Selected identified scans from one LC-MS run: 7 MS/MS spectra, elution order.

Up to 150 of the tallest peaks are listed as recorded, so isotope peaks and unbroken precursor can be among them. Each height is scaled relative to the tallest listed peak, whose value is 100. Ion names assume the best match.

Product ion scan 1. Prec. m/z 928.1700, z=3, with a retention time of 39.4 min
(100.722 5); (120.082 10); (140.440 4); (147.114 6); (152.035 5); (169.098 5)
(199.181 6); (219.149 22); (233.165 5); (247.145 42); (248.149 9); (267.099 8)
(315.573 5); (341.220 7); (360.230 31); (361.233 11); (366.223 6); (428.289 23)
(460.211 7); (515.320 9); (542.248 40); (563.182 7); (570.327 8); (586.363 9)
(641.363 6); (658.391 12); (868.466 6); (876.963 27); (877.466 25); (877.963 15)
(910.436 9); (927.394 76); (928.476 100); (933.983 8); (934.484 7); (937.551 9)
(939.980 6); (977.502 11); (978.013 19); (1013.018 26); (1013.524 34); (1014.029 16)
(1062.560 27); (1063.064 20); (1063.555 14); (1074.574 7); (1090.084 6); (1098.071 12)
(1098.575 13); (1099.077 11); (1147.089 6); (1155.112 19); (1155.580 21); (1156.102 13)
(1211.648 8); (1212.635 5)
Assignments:
ion	m/z
b2	247.15
y19^2+i	1013.52
b3	360.23
y20^2	1062.56
y16^2	876.96
y19^2	1013.02
y16^2+i	877.47
y4	428.29
a2	219.15
y20^2+i	1063.06
y19^2+2i	1014.03
y16^2+2i	877.96
y21^2+i	1098.58
y21^2	1098.07
b6	658.39
y21^2+2i	1099.08
y18^2	977.50
b3+i	361.23
imm(F)	120.08
y9	937.55
y6	586.36
y5	515.32
b2+i	248.15
y17^2	933.98
b5-NH3	570.33
y7-H2O^2	341.22
y17^2+i	934.48
y1	147.11
b6-NH3	641.36
int PA	169.10
ID: VFLLNAVASNPNTTQHHHTIASPALK picked at isotope +1
Probability correct: 0.99
Theoretical neutral mass: 2780.4722 Da; Order taken from the database: V1-F2, L4-N5, P11-H17, H18-I20, P23-L25

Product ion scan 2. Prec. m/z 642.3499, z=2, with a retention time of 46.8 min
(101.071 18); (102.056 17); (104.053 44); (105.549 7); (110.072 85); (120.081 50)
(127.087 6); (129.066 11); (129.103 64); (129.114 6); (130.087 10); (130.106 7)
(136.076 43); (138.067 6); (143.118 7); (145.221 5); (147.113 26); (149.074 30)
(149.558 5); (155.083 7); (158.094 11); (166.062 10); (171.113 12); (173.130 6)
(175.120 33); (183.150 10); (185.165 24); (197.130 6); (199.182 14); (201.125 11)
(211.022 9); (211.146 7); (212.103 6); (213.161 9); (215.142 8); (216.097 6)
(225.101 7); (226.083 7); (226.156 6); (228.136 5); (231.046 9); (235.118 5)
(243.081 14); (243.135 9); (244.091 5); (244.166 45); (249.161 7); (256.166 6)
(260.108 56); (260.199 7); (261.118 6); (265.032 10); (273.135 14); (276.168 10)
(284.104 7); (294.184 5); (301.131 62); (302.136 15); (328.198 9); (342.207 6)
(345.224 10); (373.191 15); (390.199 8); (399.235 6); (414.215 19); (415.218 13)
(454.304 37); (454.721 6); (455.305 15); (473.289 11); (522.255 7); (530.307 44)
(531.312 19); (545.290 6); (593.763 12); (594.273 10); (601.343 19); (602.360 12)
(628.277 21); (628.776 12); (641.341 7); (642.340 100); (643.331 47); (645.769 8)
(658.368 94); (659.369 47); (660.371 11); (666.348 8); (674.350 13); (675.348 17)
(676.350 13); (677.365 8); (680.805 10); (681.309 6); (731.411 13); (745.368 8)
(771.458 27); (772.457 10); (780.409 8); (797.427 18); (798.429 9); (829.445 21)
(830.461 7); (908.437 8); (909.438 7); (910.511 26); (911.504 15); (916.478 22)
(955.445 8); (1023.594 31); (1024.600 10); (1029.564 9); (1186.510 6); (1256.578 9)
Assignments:
ion	m/z
y1-H2O	129.10
b2	260.11
y2	244.17
imm(M)	104.05
y4	454.30
y9	1023.59
y1	147.11
y8	910.51
y7	797.43
imm(Q)	101.07
b3	373.19
y4+i	455.31
b2-NH3	243.08
y9+i	1024.60
y5-H2O^2	276.17
y1-NH3	130.09
y7+i	798.43
y6-NH3	666.35
b8-H2O	908.44
b8-H2O+i	909.44
y1-H2O+i	130.11
y2-H2O	226.16
ID: MQLLNNDPLPK picked at isotope +1
Probability correct: 0.99
Theoretical neutral mass: 1281.6751 Da; Order taken from the database: M1-Q2, N5-D7, P8-L9

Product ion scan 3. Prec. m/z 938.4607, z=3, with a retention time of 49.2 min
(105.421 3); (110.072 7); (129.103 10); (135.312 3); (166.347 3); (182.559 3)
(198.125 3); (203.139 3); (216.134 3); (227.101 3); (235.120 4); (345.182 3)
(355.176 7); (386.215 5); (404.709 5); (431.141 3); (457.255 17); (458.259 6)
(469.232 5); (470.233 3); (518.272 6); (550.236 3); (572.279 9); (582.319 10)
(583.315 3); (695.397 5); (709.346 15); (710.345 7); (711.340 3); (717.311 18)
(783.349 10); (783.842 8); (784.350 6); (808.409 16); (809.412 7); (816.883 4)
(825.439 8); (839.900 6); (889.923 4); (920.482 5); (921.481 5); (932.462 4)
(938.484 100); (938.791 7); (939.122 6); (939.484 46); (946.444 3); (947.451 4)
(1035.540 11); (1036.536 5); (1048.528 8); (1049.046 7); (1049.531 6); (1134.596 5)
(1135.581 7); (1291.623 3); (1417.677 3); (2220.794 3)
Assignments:
ion	m/z
b6	717.31
y4	457.26
y7	808.41
y6	709.35
y9	1035.54
b14^2	783.35
y5	572.28
y19^2	1048.53
y7+i	809.41
imm(H)	110.07
y6+i	710.35
y6^2	355.18
y9^2	518.27
y4+i	458.26
b15^2	839.90
y8	921.48
y7^2	404.71
y10	1134.60
y3	386.22
y9+i	1036.54
precursor-NH3^3	932.46
int PH	235.12
b3	345.18
b17^2	946.44
b2	216.13
int AEDD	431.14
b2-H2O	198.13
ID: SKEQEDPHAIAEDDIVNIVHDAPNR picked at isotope +1
Probability correct: 0.99
Theoretical neutral mass: 2811.3424 Da; Order taken from the database: S1-K2, Q4-D6, P7-D14, P23-R25

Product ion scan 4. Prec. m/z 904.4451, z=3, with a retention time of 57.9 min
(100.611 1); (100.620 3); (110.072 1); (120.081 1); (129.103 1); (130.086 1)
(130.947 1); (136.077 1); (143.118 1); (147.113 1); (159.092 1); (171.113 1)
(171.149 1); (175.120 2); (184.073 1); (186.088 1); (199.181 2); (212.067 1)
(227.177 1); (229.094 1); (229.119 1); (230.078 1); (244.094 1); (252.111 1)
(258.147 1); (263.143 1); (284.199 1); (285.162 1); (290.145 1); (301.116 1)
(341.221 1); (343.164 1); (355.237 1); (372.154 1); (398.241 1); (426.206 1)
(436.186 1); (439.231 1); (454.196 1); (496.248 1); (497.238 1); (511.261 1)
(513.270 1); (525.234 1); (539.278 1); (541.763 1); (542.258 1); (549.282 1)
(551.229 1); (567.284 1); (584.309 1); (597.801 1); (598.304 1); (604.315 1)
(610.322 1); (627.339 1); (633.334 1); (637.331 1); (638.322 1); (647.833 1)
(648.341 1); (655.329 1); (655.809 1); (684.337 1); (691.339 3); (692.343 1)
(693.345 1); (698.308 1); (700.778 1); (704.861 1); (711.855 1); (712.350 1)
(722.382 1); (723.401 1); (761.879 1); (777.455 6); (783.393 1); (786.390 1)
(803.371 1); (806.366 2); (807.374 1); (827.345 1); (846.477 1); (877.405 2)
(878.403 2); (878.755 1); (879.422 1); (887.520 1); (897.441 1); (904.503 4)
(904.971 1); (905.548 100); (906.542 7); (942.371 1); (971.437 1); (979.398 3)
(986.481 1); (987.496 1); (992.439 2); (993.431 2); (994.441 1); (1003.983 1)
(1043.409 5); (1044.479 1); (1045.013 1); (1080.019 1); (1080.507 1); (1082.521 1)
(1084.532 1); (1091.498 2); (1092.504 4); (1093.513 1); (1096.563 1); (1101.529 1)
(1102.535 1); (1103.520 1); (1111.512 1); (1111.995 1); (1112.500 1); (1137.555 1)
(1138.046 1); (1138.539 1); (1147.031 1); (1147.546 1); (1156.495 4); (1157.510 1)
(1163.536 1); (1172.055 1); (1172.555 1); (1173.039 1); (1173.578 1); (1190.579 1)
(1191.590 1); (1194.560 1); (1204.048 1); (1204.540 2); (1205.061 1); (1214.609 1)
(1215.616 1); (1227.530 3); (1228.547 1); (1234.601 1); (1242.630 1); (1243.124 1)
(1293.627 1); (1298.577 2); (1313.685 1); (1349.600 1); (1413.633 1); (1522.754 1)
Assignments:
ion	m/z
y7	691.34
y10	992.44
y9	877.41
y1	175.12
y8	806.37
y11	1091.50
y9+i	878.40
y12-H2O	1172.56
b2	229.09
imm(W)	159.09
y12	1190.58
y8+i	807.37
y7+i	692.34
b4	439.23
y12+i	1191.59
y7+2i	693.35
b2-NH3	212.07
b10	1194.56
int GSL	258.15
int PSRDDL	684.34
y2	290.15
ID: NNPLWNPSRDDLVVVDAN[Deamidated]SGGSLDR
Probability correct: 0.99
Theoretical neutral mass: 2710.2947 Da; Order taken from the database: P3-L4, W5-D10, D11-V13, S19-L23

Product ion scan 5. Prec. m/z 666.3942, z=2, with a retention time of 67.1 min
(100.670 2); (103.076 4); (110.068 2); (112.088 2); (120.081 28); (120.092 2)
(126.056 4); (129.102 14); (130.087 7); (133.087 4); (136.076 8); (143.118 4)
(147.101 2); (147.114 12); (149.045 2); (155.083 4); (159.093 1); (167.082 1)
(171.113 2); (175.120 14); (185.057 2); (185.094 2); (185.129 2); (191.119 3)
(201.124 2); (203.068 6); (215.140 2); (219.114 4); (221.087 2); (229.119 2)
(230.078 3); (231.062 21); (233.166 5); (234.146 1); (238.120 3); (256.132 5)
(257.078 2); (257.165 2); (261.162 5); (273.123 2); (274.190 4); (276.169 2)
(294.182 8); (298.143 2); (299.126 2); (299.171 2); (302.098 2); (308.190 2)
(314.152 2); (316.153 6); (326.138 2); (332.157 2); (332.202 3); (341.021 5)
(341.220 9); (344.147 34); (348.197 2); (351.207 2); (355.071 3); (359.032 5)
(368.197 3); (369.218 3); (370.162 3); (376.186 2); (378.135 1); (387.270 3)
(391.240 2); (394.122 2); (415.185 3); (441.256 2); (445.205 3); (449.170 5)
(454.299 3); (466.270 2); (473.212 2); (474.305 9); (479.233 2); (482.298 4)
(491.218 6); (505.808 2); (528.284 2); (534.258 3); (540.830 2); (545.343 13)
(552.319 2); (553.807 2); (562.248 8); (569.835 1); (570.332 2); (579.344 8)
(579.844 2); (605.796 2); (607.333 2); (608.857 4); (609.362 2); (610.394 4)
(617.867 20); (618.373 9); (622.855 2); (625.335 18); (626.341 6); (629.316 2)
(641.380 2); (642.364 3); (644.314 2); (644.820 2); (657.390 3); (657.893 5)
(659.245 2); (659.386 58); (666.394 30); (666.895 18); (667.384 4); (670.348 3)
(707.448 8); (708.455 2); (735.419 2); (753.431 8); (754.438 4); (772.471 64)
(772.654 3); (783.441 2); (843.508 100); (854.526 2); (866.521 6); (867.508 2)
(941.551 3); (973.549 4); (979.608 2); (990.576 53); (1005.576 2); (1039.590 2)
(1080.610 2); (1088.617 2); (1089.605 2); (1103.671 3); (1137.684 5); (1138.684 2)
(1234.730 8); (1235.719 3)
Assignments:
ion	m/z
precursor^2	666.39
imm(F)	120.08
y11^2	617.87
precursor^2+i	666.90
y5	625.34
y1-H2O	129.10
y1	147.11
y11^2+i	618.37
b7	707.45
y11	1234.73
y6	753.43
y2	294.18
b6	579.34
y1-NH3	130.09
y5+i	626.34
y7	866.52
y10	1137.68
precursor-NH3^2	657.89
y11-H2O^2	608.86
y6+i	754.44
precursor-H2O^2	657.39
y11-H2O^2+i	609.36
y3	441.26
y5-H2O	607.33
y8	979.61
b7+i	708.46
b5	466.27
y10+i	1138.68
y9^2	540.83
y6-H2O	735.42
y4	528.28
ID: PPGTLLKPSFFK
Probability correct: 0.99
Theoretical neutral mass: 1330.7649 Da; Cleavage: one end was not made by the enzyme; Order taken from the database: none

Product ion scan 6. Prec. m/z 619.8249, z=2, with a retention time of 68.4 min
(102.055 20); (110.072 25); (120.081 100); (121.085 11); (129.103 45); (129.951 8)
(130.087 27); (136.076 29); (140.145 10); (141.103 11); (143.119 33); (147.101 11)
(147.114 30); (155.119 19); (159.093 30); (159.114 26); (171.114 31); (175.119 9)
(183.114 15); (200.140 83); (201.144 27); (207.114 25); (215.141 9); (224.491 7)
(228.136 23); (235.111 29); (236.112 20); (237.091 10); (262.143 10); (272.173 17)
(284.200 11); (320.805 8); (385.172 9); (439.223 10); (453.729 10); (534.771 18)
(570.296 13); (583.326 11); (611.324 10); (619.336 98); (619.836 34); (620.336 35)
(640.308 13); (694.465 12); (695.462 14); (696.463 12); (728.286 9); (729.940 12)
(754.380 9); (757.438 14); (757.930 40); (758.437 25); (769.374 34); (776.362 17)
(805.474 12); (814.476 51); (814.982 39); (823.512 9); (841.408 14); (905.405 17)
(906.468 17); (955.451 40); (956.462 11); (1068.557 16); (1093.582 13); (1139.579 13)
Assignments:
ion	m/z
y1-H2O	129.10
y8	955.45
y7	769.37
a2	143.12
b2	171.11
imm(W)	159.09
y1	147.11
y1-NH3	130.09
y9^2	534.77
b8	906.47
y9	1068.56
y10	1139.58
y10^2	570.30
y8+i	956.46
b3	284.20
y2	262.14
precursor-NH3^2	611.32
ID: VALWSVLDADK plus a sodium ion in place of a proton (+21.982 Da), site not determined
Probability correct: 0.90

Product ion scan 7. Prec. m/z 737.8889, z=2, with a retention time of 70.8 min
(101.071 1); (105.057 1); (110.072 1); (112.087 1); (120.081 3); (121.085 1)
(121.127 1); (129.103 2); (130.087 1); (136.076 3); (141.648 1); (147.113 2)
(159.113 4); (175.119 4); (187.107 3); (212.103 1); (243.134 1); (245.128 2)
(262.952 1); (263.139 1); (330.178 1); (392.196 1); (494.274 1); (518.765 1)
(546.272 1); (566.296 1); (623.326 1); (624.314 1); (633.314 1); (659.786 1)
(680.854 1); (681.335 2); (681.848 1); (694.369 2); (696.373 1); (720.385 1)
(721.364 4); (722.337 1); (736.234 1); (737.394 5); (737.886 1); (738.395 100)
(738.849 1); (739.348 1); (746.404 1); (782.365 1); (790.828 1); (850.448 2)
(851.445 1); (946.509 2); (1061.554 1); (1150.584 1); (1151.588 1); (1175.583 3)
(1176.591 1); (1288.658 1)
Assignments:
ion	m/z
a2	159.11
b2	187.11
y10	1175.58
y1-H2O	129.10
y8	946.51
y1	147.11
y12^2	694.37
precursor^2	737.89
y6	746.40
y10+i	1176.59
y1-NH3	130.09
y5	633.31
y9	1061.55
y11	1288.66
ID: SVLNN[Deamidated]SLLDELEK
Probability correct: 0.90
Alternatives: SVLN[Deamidated]NSLLDELEK (0.05)
Theoretical neutral mass: 1473.7563 Da; Order taken from the database: S6-L7, D9-E12

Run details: Source species: Saccharomyces cerevisiae. Experimental condition: material: mitochondria; genotype: wild type; method: Orbitrap Exploris 480, DDA positive mode. Proteins were digested with trypsin. Tandem mass spectra were obtained by HCD.